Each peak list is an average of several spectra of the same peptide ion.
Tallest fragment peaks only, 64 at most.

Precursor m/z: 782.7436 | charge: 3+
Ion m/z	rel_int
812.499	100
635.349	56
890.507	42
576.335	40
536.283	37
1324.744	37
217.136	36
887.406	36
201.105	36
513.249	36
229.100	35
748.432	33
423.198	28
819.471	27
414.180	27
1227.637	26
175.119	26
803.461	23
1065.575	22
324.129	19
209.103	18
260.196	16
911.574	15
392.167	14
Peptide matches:
* AHDVIVIAAPMYN[+0.9840]FNISTQLK	95%
Formula: C107H168N26O31S; Calculated mass: 2345.2090 Da; Backbone bonds with an ion: 11 of 20; Species: Escherichia coli
Peak assignments: 201.105 = int(PM-CO), 209.103 = b2, 229.100 = int(PM), 260.196 = y2, 324.129 = b3, 392.167 = int(PMY), 423.198 = b4, 536.283 = b5, 576.335 = y5, 635.349 = b6, 748.432 = b7, 803.461 = y7, 819.471 = b8, 890.507 = b9

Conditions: The sample under study is from Escherichia coli. Method used for fragmentation: HCD.